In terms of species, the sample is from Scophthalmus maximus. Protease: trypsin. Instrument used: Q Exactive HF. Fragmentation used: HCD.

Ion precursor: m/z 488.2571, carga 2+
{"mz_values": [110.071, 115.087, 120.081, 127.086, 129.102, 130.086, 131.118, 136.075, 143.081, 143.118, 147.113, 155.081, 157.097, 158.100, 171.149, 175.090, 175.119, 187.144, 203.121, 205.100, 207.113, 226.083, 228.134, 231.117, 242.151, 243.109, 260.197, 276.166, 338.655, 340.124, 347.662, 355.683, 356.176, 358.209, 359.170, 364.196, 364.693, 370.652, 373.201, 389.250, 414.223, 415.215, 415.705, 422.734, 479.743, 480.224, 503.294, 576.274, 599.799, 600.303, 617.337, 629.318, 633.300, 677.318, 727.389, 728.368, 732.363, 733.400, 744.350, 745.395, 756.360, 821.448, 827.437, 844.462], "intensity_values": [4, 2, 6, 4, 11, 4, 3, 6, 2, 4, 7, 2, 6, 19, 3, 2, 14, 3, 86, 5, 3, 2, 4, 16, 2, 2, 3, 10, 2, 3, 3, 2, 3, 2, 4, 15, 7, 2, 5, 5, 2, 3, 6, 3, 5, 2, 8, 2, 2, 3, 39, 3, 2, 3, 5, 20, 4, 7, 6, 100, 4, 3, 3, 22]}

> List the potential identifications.
1) MVQNNLTR (99%)

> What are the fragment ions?
y1 (175.12), a2 (203.12), VQ internal (228.13), b2 (231.12), QN internal (243.11), y2 (276.17), y6-H2O^2+ (364.20), y6^2+ (373.20), y3 (389.25), y7-NH3^2+ (414.22), y7^2+ (422.73), prec-NH3^2+ (479.74), y4 (503.29), y5 (617.34), y6-H2O (727.39), y6-NH3 (728.37), y6 (745.40), y7-NH3 (827.44), y7 (844.46)